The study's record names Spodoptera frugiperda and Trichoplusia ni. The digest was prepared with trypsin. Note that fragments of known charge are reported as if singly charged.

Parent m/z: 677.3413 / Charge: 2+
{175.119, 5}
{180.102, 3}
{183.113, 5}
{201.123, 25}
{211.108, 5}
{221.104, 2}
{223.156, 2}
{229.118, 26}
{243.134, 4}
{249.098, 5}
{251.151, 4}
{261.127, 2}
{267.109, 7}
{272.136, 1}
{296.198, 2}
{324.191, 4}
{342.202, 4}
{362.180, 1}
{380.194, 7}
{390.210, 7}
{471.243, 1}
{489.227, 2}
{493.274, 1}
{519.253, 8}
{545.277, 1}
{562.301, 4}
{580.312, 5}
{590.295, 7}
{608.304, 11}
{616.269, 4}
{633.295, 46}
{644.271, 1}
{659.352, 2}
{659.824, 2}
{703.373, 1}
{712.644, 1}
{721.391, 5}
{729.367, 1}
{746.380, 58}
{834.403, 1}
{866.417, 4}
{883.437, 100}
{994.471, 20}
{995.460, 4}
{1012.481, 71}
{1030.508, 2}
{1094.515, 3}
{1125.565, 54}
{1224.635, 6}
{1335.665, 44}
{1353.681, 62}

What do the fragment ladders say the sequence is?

The precursor at m/z 677.3413 with charge 2+ has a neutral mass of 1352.668 Da.

The y-ion series, read from the C-terminus, with a start of 19.018 (water plus a proton):
y1 175.119: +156.101 = R
y3 390.210: +215.091 = possibly N + T, or Q + S
y4 519.253: +129.043 = E
y5 633.295: +114.042 = N
y6 746.380: +113.085 = L/I
y7 883.437: +137.057 = H
y8 1012.481: +129.044 = E
y9 1125.565: +113.084 = L/I
y10 1224.635: +99.070 = V
From the final y ion to the full peptide (MH+): 129.04 = E

Take a proton (1.007) as the start and read the b series from the N-terminus:
b2 229.118: +228.111 = possibly D + L/I, or E + V, or M + P
b3 342.202: +113.084 = L/I
b4 471.243: +129.041 = E
b5 608.304: +137.061 = H
b6 721.391: +113.087 = L/I

The steps fix EVLEHLNE[gap 215.091]R, where a mass stands for residues that they leave open. Each L may be isoleucine.

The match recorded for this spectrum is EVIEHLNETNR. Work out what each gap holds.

- TN: calculated 215.091, observed 215.091
Calculated mass 1352.668 Da; observed 1352.668 Da.

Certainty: confident
Peak annotations:
- y1, 175.12
- y3, 390.21
- y4, 519.25
- y5, 633.30
- y6, 746.38
- y7, 883.44
- y8, 1012.48
- y9, 1125.57
- y10, 1224.64
- b2, 229.12
- b3, 342.20
- b4, 471.24
- b5, 608.30
- b6, 721.39
- y2-NH3, 272.14
- y5-NH3, 616.27
- y7-NH3, 866.42
- y8-H2O, 994.47
- y8-NH3, 995.46
- b2-H2O, 211.11
- b3-H2O, 324.19
- b6-H2O, 703.37
- a2, 201.12
- a5, 580.31
- parent, 1353.68
- internal-HL-CO, 223.16
- internal-IE, 243.13
- internal-EH-H2O, 249.10
- internal-HL, 251.15
- internal-EH, 267.11
- internal-IEH-H2O, 362.18
- internal-IEH, 380.19
- internal-IEHL, 493.27